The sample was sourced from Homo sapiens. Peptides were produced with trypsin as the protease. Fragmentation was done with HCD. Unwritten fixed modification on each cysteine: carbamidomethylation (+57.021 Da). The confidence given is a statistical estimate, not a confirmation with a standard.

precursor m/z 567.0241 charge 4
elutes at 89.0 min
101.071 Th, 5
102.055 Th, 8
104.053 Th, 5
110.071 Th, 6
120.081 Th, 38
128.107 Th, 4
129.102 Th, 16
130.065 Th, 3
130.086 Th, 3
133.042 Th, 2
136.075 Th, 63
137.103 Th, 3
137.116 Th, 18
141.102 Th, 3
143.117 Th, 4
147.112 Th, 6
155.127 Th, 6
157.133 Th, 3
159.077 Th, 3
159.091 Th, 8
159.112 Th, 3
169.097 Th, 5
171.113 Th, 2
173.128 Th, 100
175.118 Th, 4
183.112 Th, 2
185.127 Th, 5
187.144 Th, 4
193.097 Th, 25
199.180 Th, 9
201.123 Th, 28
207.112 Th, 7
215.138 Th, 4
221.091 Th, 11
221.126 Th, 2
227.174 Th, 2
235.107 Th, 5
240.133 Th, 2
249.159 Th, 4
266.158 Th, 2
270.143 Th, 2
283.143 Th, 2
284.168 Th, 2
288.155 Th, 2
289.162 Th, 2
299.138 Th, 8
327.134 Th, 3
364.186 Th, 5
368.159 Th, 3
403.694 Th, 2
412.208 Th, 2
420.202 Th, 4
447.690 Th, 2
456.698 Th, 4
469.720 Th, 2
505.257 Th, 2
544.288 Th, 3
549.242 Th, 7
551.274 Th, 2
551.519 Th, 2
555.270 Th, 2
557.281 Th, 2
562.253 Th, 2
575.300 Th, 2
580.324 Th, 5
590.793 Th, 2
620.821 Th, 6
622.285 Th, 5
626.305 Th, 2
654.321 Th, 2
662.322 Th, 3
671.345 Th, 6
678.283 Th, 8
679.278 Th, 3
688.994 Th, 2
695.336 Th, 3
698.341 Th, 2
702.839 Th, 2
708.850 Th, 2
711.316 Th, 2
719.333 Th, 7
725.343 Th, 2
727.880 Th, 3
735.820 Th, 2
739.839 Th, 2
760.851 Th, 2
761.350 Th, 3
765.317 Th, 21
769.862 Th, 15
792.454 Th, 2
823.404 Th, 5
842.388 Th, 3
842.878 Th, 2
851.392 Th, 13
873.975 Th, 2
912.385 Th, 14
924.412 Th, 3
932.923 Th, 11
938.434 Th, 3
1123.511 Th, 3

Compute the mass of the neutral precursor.
(m/z − 1.00728) × 4 = 2264.067 Da.

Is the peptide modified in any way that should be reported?
Yes. What should be reported: deamidation on N13.

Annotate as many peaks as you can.
147.112 is y1, 580.324 is y5, 823.404 is y7, 412.208 is y7^2, 938.434 is y8, 469.720 is y8^2, 1123.511 is y10, 562.253 is y10^2, 626.305 is y11^2, 719.333 is y13^2, 769.862 is y14^2, 851.392 is y15^2, 932.923 is y16^2, 622.285 is y16^3, 688.994 is y18^3, 201.123 is b2, 288.155 is b3, 129.102 is y1-H2O, 130.086 is y1-NH3, 403.694 is y7-NH3^2, 760.851 is y14-H2O^2, 761.350 is y14-NH3^2, 842.388 is y15-H2O^2, 842.878 is y15-NH3^2, 924.412 is y16-NH3^2, 183.112 is b2-H2O, 270.143 is b3-H2O, 173.128 is a2, 159.077 is int. TG, 299.138 is int. YY-CO, 327.134 is int. YY, 364.186 is int. SLY, 101.071 is immonium Q, 102.055 is immonium E, 136.075 is immonium Y

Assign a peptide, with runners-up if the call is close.
SISLYYTGEKGQN(deam)QDYRGGK, probability 98%

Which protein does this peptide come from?
Nucleolin (NCL, P19338), residues 458 to 477.